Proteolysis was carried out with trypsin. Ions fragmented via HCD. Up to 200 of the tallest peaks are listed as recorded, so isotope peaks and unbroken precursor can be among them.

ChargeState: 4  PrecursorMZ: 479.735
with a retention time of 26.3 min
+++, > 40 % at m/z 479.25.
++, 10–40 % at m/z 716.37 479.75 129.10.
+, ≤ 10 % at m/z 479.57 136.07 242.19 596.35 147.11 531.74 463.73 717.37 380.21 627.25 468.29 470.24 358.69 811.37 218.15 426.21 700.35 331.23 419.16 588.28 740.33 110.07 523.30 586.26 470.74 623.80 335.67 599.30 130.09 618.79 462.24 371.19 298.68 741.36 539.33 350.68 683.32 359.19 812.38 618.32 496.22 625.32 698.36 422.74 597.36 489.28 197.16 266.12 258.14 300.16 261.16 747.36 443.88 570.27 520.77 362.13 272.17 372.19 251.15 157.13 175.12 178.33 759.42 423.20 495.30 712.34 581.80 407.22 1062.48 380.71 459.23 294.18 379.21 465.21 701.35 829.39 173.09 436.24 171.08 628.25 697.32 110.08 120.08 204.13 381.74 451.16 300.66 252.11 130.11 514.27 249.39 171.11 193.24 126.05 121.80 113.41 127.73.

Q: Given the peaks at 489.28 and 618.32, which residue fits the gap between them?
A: The spacing comes out at 129.04. That corresponds to glutamate (E), residue mass 129.04.

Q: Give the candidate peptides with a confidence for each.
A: PRPTAM(+15.99)ALADEEEEGRK
Confidence: high, 99%

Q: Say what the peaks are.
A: y1-H2O+ (129.10); y1-NH3+ (130.09); y1-H2O+ isotope (130.11); y1+ (147.11); b6++ (335.67); b7++ (371.19); precursor-CH4SO++++ (463.73); y12+++ (465.21); y4+ (489.28); a5+ (495.30); y8++ (496.22); b10++ (520.77); b5+ (523.30); y9++ (531.74); y10++ (588.28); y5+ (618.32); y11++ (623.80); y12++ (697.32); y6+ (747.36); y9+ (1062.48)

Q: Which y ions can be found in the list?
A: y1, y4, y5, y6, y8, y9, y10, y11 and y12.